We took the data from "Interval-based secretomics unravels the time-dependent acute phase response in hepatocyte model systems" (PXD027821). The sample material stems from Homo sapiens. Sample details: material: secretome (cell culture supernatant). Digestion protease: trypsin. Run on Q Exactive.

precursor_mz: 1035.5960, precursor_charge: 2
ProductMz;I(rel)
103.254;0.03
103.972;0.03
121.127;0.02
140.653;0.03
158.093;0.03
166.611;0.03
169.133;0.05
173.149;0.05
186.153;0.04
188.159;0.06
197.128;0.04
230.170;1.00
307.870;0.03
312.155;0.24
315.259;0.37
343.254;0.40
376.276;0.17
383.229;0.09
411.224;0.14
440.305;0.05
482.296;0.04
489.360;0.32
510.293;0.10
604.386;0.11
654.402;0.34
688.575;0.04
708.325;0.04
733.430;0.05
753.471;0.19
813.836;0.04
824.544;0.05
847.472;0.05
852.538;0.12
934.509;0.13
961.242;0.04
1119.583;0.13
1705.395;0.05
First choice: (+229.16)-LPVDVVVNASNEDLK(+229.16)
Chance of being right: 99%
Cleavages seen: 12 of 14; Species: Homo sapiens; Neutral mass: 2069.177 Da
Ion assignments: {"376.28": "y1", "489.36": "y2", "604.39": "y3", "733.43": "y4", "847.47": "y5", "934.51": "y6", "1119.58": "y8", "343.25": "b1", "440.31": "b2", "654.40": "b4", "753.47": "b5", "852.54": "b6", "315.26": "a1", "824.54": "a6", "169.13": "int. PV-CO", "197.13": "int. PV", "312.16": "int. PVD", "411.22": "int. PVDV", "510.29": "int. PVDVV", "230.17": "cleaved tag"}